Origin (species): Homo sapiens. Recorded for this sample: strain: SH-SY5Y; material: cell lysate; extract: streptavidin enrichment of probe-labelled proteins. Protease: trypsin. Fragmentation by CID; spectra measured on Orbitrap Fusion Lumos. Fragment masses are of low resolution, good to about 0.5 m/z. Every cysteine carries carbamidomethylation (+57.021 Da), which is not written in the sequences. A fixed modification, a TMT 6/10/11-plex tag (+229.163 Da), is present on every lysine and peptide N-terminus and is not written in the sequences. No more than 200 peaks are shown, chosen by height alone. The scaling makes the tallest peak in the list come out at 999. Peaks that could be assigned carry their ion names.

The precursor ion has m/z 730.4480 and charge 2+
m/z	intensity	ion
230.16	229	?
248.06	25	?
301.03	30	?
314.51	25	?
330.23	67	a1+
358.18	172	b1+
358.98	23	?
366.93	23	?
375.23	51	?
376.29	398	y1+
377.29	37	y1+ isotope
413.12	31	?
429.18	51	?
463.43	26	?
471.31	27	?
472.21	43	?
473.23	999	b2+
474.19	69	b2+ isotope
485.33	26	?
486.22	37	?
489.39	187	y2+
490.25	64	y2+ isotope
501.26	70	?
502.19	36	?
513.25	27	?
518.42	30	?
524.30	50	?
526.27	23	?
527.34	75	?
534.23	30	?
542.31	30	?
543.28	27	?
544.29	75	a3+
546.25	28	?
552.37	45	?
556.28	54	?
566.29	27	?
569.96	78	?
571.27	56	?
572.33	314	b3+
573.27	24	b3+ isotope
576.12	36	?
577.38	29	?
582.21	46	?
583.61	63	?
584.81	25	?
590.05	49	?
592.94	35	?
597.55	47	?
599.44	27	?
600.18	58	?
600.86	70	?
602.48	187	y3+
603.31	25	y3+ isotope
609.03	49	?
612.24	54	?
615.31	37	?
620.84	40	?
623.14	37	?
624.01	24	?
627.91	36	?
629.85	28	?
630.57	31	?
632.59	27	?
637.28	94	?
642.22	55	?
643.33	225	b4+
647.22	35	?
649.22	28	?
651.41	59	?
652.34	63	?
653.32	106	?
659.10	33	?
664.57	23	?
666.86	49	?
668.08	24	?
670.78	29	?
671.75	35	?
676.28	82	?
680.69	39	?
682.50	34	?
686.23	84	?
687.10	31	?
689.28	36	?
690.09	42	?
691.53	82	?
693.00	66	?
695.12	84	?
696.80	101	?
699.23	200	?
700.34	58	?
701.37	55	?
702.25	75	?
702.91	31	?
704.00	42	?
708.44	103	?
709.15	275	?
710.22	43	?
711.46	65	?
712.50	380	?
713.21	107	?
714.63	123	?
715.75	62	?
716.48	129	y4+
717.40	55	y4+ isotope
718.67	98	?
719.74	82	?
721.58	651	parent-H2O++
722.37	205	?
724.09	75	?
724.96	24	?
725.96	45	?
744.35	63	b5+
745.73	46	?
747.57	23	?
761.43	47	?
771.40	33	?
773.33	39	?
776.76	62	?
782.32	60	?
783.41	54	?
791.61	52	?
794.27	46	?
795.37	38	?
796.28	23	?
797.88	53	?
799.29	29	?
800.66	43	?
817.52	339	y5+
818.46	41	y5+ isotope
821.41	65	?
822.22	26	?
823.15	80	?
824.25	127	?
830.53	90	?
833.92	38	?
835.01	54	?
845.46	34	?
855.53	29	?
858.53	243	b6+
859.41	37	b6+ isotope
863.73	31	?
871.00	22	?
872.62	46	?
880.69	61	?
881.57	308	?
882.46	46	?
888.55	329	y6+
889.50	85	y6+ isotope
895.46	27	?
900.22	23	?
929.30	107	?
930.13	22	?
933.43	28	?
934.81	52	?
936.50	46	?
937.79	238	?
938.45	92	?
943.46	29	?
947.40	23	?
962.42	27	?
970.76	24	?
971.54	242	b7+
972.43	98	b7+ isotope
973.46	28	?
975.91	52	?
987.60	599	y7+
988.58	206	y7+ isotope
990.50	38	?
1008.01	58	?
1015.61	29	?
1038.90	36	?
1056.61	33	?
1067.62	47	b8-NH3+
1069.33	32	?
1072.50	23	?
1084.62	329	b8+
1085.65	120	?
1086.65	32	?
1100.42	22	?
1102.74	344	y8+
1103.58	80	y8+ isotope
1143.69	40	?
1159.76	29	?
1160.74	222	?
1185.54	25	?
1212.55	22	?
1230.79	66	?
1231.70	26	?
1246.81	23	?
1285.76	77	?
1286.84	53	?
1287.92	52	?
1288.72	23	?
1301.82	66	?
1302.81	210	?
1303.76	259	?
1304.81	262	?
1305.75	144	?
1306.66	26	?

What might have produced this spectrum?
QDVATNLLK (99%)

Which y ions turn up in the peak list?
y1, y2, y3, y4, y5, y6, y7 and y8.

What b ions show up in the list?
b1, b2, b3, b4, b5, b6, b7 and b8.